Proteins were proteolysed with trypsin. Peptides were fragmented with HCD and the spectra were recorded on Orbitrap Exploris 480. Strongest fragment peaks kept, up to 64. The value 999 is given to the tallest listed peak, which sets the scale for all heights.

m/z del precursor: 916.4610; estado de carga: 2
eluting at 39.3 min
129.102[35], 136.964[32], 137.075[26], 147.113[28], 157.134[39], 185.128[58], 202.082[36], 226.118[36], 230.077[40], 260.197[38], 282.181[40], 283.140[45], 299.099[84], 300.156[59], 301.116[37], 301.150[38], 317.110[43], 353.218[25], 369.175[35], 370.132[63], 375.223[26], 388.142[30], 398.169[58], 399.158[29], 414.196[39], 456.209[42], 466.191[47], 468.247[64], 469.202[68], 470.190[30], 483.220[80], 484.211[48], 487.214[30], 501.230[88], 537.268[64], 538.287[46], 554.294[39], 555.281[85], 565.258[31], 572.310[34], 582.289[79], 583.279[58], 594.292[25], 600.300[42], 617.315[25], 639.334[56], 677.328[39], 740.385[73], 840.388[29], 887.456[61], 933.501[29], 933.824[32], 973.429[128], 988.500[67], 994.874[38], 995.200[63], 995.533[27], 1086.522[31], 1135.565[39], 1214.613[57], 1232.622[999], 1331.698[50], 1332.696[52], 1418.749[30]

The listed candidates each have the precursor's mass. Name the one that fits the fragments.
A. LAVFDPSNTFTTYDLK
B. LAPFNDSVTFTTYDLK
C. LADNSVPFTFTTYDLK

Pick C, LADNSVPFTFTTYDLK. The counts of b and y ions that match are 9 for A, 10 for B and 16 for C.

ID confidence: 0.99
Fragment assignments:
1232.62 → y10
501.23 → b5
299.10 → int(DNS-H2O)
483.22 → b5-H2O
582.29 → b6-H2O
740.39 → y6
988.50 → y8
887.46 → y7
300.16 → b3
583.28 → b6-NH3
185.13 → b2
1214.61 → y10-H2O
639.33 → y5
1332.70 → y11 isotope
1331.70 → y11
538.29 → y4
283.14 → int(NSV-H2O)
317.11 → int(DNS)
600.30 → b6
230.08 → int(DN)
414.20 → b4
1135.57 → y9
157.13 → a2
260.20 → y2
301.15 → int(NSV)
301.12 → int(ADN)
202.08 → int(NS)
129.10 → y1-H2O
147.11 → y1
375.22 → y3
594.29 → int(PFTFT)